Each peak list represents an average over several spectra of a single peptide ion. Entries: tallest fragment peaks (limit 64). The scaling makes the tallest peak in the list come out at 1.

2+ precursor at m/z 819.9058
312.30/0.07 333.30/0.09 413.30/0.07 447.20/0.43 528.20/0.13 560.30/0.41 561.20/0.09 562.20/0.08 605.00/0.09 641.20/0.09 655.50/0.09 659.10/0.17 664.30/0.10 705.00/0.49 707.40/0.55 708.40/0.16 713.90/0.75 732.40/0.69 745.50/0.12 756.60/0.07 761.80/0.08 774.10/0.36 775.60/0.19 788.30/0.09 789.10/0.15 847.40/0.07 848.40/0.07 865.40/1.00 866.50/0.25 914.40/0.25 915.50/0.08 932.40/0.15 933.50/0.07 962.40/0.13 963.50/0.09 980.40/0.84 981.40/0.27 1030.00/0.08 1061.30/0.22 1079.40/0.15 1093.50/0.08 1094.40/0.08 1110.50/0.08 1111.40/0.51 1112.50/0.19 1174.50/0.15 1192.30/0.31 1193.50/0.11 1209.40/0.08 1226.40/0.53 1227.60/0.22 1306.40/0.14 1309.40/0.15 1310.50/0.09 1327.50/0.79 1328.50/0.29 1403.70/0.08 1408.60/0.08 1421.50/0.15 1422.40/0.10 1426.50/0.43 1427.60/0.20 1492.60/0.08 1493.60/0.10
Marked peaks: 333.30 y_3 | 447.20 y_4 | 560.30 y_5 | 707.40 y_6 | 865.40 y_8 | 980.40 y_9 | 1111.40 y_10 | 1226.40 y_11 | 1327.50 y_12 | 664.30 y_12(2+) | 1426.50 y_13 | 713.90 y_13(2+) | 312.30 b_3 | 413.30 b_4 | 528.20 b_5 | 659.10 b_6 | 774.10 b_7 | 932.40 b_9 | 1079.40 b_10 | 1192.30 b_11 | 1306.40 b_12 | 1421.50 b_13 | 1492.60 b_14 | 847.40 y_8-H2O | 962.40 y_9-H2O | 1093.50 y_10-H2O | 1094.40 y_10-NH3 | 1209.40 y_11-NH3 | 1309.40 y_12-H2O | 1408.60 y_13-H2O | 641.20 b_6-H2O | 914.40 b_9-H2O | 1061.30 b_10-H2O | 1174.50 b_11-H2O | 1403.70 b_13-H2O | 561.20 y_5 M+1 | 708.40 y_6 M+1 | 866.50 y_8 M+1 | 915.50 b_9-H2O M+1 | 933.50 b_9 M+1 | 963.50 y_9-H2O M+1 | 981.40 y_9 M+1 | 1112.50 y_10 M+1 | 1193.50 b_11 M+1 | 1227.60 y_11 M+1 | 1310.50 y_12-H2O M+1 | 1328.50 y_12 M+1 | 1422.40 b_13 M+1 | 1427.60 y_13 M+1
Proposed peptide: VIVTDMDGTFLNDAK 0.99
Cleavages seen: 12 of 14
Order taken from the database: V1-I2, G8-T9

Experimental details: The sample comes from Escherichia coli. The fragments were produced by CID. Expect fragment mass errors of up to 0.5 m/z.